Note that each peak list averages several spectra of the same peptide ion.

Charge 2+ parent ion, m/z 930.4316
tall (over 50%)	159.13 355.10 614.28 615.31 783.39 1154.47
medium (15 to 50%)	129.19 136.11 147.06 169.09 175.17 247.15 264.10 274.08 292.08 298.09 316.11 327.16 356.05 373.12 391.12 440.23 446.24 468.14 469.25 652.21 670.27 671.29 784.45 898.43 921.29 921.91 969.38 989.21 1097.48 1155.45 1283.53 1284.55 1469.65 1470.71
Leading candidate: QYVWEGQADSGSYTIR (confident, 99%)
Mods: none
Elemental formula: C82H118N22O28
Matched intensity: 56%
Bond coverage: 9 of 15
Marked peaks: 175.17 y1, 783.39 y7, 898.43 y8, 969.38 y9, 1097.48 y10, 1154.47 y11, 1283.53 y12, 1469.65 y13, 292.08 b2, 391.12 b3, 274.08 b2-H2O, 373.12 b3-H2O, 264.10 a2, 921.29 prec-H2O 2+, 136.11 imm. Y, 159.13 imm. W, 784.45 y7 isotope, 1155.45 y11 isotope, 1284.55 y12 isotope, 1470.71 y13 isotope

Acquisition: Species sampled: Zea mays. Fragmentation: HCD. MS2 resolution: low (0.5 m/z tolerance).